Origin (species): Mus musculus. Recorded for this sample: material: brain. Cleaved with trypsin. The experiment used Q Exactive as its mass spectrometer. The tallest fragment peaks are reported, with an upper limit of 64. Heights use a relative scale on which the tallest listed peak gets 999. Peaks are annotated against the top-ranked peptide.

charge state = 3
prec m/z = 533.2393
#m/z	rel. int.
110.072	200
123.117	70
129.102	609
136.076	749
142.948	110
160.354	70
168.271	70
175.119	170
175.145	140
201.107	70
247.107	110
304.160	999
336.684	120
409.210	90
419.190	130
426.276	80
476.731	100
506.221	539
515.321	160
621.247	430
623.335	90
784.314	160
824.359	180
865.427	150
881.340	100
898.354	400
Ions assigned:
mz,ion
175.12,y1+ +R
304.16,y2+ +E
419.19,y3+ +N[Deamidated]
506.22,y4+ +S
621.25,y5+ +D
784.31,y6+ +Y
898.35,y7+ +N
110.07,imm. H
136.08,imm. Y
Assignment: NPHHTLNYDSN[Deamidated]ER, very high
Monoisotopic mass: 1596.6917 Da
Precursor mass error: +2.7 ppm
Share of listed intensity explained: 62%
Source protein: A-kinase anchor protein SPHKAP (Sphkap, Q6NSW3)
Protein's organism: Mus musculus
Observed mass: 1596.696 Da